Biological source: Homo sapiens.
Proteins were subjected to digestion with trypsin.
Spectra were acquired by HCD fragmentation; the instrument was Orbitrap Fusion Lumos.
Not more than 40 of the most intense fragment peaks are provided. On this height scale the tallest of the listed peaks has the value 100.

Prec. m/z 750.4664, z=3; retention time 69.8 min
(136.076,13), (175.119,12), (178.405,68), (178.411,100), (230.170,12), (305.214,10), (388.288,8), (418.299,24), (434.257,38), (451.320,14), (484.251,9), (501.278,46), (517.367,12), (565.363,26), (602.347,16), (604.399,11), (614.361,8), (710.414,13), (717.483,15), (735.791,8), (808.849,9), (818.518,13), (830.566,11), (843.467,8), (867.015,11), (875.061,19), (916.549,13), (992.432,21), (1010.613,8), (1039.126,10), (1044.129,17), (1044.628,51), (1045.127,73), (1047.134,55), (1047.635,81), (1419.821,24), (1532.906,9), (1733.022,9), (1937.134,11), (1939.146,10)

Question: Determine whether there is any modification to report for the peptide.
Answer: Yes, it carries a TMTpro tag on the N-terminus and a TMTpro tag on K8.

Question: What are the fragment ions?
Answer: 501.28 [y4], 418.30 [b1], 1419.82 [y10], 875.06 [b11++], 717.48 [b4], 710.41 [y10++], 818.52 [b10++], 916.55 [y14++], 175.12 [y1], 517.37 [b2], 830.57 [b5], 867.02 [y13++], 604.40 [b3], 305.21 [tag ion], 1532.91 [y11], 1733.02 [y13], 484.25 [y4-NH3], 843.47 [y7], 614.36 [y5]

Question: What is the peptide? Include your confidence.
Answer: [TMTpro]-LVSLIGSK[TMTpro]TQIPTQR [very high]

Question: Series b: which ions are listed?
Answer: b1, b2, b3, b4, b5, b10 and b11.

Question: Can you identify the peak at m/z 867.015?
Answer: Assignment for m/z 867.015: y13++, i.e. the last 13 residues (SLIGSKTQIPTQR), charge 2+.

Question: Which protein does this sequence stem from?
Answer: Proteasome subunit alpha type-1 (PSMA1, P25786), residues 108 to 122.